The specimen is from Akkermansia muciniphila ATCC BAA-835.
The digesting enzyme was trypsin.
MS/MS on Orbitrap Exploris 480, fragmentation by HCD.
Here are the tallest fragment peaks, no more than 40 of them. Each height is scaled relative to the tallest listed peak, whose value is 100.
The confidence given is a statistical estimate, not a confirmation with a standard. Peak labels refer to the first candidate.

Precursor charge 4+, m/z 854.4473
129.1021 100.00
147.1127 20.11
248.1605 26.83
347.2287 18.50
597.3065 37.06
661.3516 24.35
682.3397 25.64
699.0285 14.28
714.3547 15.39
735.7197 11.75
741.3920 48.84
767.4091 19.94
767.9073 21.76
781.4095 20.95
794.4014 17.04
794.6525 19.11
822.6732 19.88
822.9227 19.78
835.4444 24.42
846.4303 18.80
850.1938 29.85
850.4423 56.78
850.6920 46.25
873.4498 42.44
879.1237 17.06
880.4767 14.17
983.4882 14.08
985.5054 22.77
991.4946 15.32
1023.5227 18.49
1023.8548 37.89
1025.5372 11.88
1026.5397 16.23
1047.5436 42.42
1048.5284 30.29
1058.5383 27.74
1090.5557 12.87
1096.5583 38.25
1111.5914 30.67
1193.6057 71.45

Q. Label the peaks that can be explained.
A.
y1+: 147.1127
y2+: 248.1605
y3+: 347.2287
y6+: 682.3397
y7+: 781.4095
y8+: 880.4767
y10+: 1096.5583
y11+: 1193.6057
y11++: 597.3065
y12++: 661.3516
y15++: 835.4444
y27+++: 1058.5383
b6+: 714.3547
b12++: 767.4091
b14++: 873.4498
b16++: 983.4882
b17++: 1047.5436
b18++: 1111.5914
b18+++: 741.3920
b26+++: 1023.5227
y1-H2O+: 129.1021
prec-NH3++++: 850.1938
b12++ isotope: 767.9073
prec-NH3++++ isotope: 850.4423
prec-NH3++++ 2nd isotope: 850.6920
b26+++ isotope: 1023.8548

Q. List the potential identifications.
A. KIGYHDWIRLHNPDYGKKPSEVVYGDVTK
Confidence in the match: confident

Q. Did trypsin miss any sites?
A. missed=3; after K1, R9 and K17.

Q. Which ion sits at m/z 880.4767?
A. That peak, m/z 880.4767, is y8+: the last 8 residues (VVYGDVTK), charge 1+.

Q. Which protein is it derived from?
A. DNA-directed RNA polymerase subunit beta' (rpoC, B2UQY1), residues 552 to 580.